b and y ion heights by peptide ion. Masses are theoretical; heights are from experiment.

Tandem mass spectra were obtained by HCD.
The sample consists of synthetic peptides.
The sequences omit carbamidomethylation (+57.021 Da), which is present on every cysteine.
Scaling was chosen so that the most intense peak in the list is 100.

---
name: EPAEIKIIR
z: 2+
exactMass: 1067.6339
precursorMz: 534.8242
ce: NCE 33
productMz: [175.119,227.103,265.195,288.203,298.140,321.737,386.258,401.287,421.777,427.182,470.303,529.382,540.266,642.466,771.509,781.445,842.546,894.529,939.599]
ab: [28,3,1,25,6,7,4,45,23,3,47,100,1,68,26,2,44,1,3]
ann: ["y1","b2","y4²⁺","y2","b3","y5²⁺","y6²⁺","y3","y7²⁺","b4","y8²⁺","y4","b5","y5","y6","b7","y7","b8","y8"]

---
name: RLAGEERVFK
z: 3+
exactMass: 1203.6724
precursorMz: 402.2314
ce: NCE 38
productMz: [147.113,270.192,275.179,294.181,339.700,341.230,398.251,404.222,406.722,456.257,527.294,529.791,549.351,656.336,678.393,864.457,935.495]
ab: [20,22,1,6,3,11,18,2,100,7,26,5,2,24,4,4,3]
ann: ["y1","b2","y4²⁺","y2","y5²⁺","b3","b4","y6²⁺","b7²⁺","b8²⁺","b5","b9²⁺","y4","b6","y5","y7","y8"]

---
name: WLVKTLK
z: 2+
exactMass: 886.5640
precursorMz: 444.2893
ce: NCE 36
productMz: [147.113,260.197,294.708,300.171,351.250,361.245,399.239,489.340,588.408,628.382,701.492]
ab: [75,39,1,29,4,100,4,46,82,4,58]
ann: ["y1","y2","y5²⁺","b2","y6²⁺","y3","b3","y4","y5","b5","y6"]

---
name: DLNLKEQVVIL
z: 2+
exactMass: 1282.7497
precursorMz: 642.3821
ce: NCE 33
productMz: [132.102,229.118,245.186,343.161,344.254,421.224,456.245,470.759,520.293,584.340,713.383,828.519,841.441,940.510,1039.578,1055.646,1152.662]
ab: [12,16,100,33,2,23,28,20,4,40,15,3,56,88,44,1,2]
ann: ["y1","b2","y2","b3","y3","b7²⁺","b4","b8²⁺","b9²⁺","b5","b6","y7","b7","b8","b9","y9","b10"]

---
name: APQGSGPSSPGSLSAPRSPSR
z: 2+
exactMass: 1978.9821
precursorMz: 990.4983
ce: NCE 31
productMz: [169.097,175.119,354.177,359.204,441.209,446.236,498.231,606.328,649.844,699.390,741.887,769.348,770.397,813.913,842.424,903.442,906.453,954.980,1010.454,1211.649,1281.607,1298.681,1534.761,1805.878]
ab: [22,77,26,72,26,76,28,29,16,44,80,39,76,25,100,16,88,89,19,66,42,18,22,22]
ann: ["b2","y1","b4","y3","b5","y4","b6","y12²⁺","y13²⁺","y6","y15²⁺","b9","y16²⁺","y17²⁺","y18²⁺","b20²⁺","y19²⁺","y20²⁺","b12","y12","b15","y13","b17","b20"]

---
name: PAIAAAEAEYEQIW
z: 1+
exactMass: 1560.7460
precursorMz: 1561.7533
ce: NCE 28
productMz: [169.097,205.097,282.181,353.218,424.255,495.293,624.335,695.372,824.415,987.478,1116.521,1244.579,1357.663]
ab: [15,4,24,33,40,48,76,59,100,59,63,73,35]
ann: ["b2","y1","b3","b4","b5","b6","b7","b8","b9","b10","b11","b12","b13"]

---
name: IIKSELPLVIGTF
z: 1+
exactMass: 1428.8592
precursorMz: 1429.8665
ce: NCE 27
productMz: [437.239,571.345,684.429,746.445,781.482,859.529,894.566,993.634,1106.718,1163.740,1203.698,1264.787]
ab: [6,10,43,69,10,11,20,100,78,13,10,15]
ann: ["y4","b5","b6","y7","b7","y8","b8","b9","b10","b11","y11","b12"]

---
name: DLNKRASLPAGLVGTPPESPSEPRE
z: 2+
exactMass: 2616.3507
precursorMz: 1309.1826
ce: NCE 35
productMz: [229.118,304.162,401.214,530.257,627.357,698.394,714.342,785.426,801.374,898.510,1027.469,1066.600,1074.058,1123.622,1124.522,1138.106,1235.656,1251.669,1282.591]
ab: [3,1,100,3,10,2,14,3,39,7,3,2,5,3,21,6,3,27,4]
ann: ["b2","y2","y3","y4","b5","b6","y6","b7","y7","b8","y9","b10","y21²⁺","b11","y10","y22²⁺","b24²⁺","y24²⁺","y12"]

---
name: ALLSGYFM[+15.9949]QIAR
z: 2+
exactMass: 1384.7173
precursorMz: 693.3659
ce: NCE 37
productMz: [175.119,185.128,246.156,298.213,359.240,385.245,391.205,442.266,472.737,487.299,501.247,544.763,634.334,752.398,781.403,944.466,1001.487,1088.519,1201.603]
ab: [24,100,20,11,10,3,6,1,2,18,1,1,17,1,21,6,14,24,5]
ann: ["y1","b2","y2","b3","y3","b4","y6²⁺","b5","y7²⁺","y4","y8²⁺","y9²⁺","y5","b7","y6","y7","y8","y9","y10"]

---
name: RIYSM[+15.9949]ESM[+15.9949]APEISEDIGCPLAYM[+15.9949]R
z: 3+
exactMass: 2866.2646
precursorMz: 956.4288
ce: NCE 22
productMz: [175.119,322.154,383.699,433.256,463.715,485.218,515.720,551.239,556.255,664.286,714.318,720.828,764.345,766.392,883.908,886.379,919.427,926.422,942.921,971.432,983.444,1030.433,1051.447,1096.528,1101.470,1156.516,1192.034,1211.555,1273.566,1340.597,1427.629,1440.650]
ab: [6,15,13,5,13,28,6,6,29,26,7,33,8,84,28,39,15,29,30,20,100,18,28,14,57,9,13,20,6,9,20,15]
ann: ["y1","y2","y6²⁺","b3","y7²⁺","y3","b8²⁺","b9²⁺","y4","b11²⁺","y12²⁺","b12²⁺","b13²⁺","y6","y15²⁺","b15²⁺","y16²⁺","y7","b16²⁺","b17²⁺","y8","b8","b18²⁺","y9","b9","b20²⁺","b21²⁺","y10","b22²⁺","y11","y12","b12"]

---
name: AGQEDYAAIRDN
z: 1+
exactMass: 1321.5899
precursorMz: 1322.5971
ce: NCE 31
productMz: [501.194,735.294,806.332,822.410,919.416,937.437,1075.517,1190.544]
ab: [5,14,12,100,10,21,15,42]
ann: ["b5","b7","b8","y7","b9","y8","b10","b11"]

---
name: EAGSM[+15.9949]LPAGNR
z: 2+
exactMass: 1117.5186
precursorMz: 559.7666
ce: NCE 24
productMz: [175.119,201.087,257.640,258.108,289.162,314.182,345.140,346.183,387.700,417.220,431.216,459.727,492.176,495.245,514.273,605.260,627.357,702.313,773.350,774.393,861.425,918.446,944.414,989.483]
ab: [2,3,1,1,1,1,1,7,2,4,2,9,3,4,100,7,20,1,1,7,2,8,1,1]
ann: ["y1","b2","y5²⁺","b3","y2","y6²⁺","b4","y3","y7²⁺","y4","y8²⁺","y9²⁺","b5","y10²⁺","y5","b6","y6","b7","b8","y7","y8","y9","b10","y10"]

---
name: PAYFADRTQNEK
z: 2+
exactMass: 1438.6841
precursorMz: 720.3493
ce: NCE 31
productMz: [147.113,169.097,276.155,332.160,388.206,390.198,479.229,481.239,518.257,525.754,550.266,554.773,582.775,619.305,636.304,647.297,665.293,671.823,775.406,821.394,890.433,922.442,961.470,1050.500,1108.538,1164.543,1271.601,1293.586,1342.639]
ab: [19,100,12,60,1,15,12,1,4,4,5,9,10,10,68,22,15,39,30,7,20,5,50,16,56,15,42,17,19]
ann: ["y1","b2","y2","b3","y6²⁺","y3","b4","y8²⁺","y4","b9²⁺","b5","y9²⁺","b10²⁺","y5","y10²⁺","b11²⁺","b6","y11²⁺","y6","b7","y7","b8","y8","b9","y9","b10","y10","b11","y11"]